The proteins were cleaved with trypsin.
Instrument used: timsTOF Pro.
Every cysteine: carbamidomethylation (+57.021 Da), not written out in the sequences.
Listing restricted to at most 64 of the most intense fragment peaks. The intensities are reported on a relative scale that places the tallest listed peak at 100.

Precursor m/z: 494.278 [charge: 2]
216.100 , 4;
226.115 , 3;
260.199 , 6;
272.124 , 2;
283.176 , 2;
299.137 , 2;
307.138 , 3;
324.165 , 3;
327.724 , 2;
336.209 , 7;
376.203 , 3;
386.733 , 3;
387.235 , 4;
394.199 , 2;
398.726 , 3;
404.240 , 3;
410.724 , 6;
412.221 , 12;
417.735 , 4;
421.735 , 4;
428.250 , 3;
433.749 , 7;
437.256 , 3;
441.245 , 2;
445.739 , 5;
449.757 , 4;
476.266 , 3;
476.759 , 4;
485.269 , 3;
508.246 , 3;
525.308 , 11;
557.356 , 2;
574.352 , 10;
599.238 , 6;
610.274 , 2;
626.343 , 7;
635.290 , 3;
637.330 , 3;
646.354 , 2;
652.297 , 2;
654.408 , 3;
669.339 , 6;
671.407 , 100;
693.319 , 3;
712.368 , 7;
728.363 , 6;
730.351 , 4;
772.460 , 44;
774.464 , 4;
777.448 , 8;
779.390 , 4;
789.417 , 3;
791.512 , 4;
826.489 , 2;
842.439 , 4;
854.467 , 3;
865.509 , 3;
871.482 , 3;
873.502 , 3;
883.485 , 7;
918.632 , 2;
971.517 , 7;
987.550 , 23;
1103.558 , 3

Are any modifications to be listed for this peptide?
No modification to report.

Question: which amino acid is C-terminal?
Lysine [K].

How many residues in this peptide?
The peptide is 9 residues long.

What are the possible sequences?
{"NTTPGKEIK": 0.99}

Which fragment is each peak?
671.407 [y_6], 772.460 [y_7], 987.550 [parent], 412.221 [b_8-H2O 2+], 525.308 [int(PGKEI)], 574.352 [y_5], 336.209 [y_6 2+], 728.363 [b_7], 260.199 [y_2], 216.100 [b_2], 386.733 [y_7 2+], 437.256 [y_8 2+], 428.250 [y_8-H2O 2+], 873.502 [y_8], 485.269 [parent-H2O 2+], 299.137 [b_3-H2O], 283.176 [int(PGK)]

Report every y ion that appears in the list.
y2, y5, y6, y7 and y8.

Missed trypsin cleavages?
1 skipped, after K6.

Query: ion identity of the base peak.
Peak m/z 671.407 -> y_6: the last 6 residues (PGKEIK), charge 1+.

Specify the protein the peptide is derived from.
DUF4369 domain-containing protein (SAMN05444388_107100, A0A1M5QN41), residues 223 to 231; it is shared, with other genes numbering 1.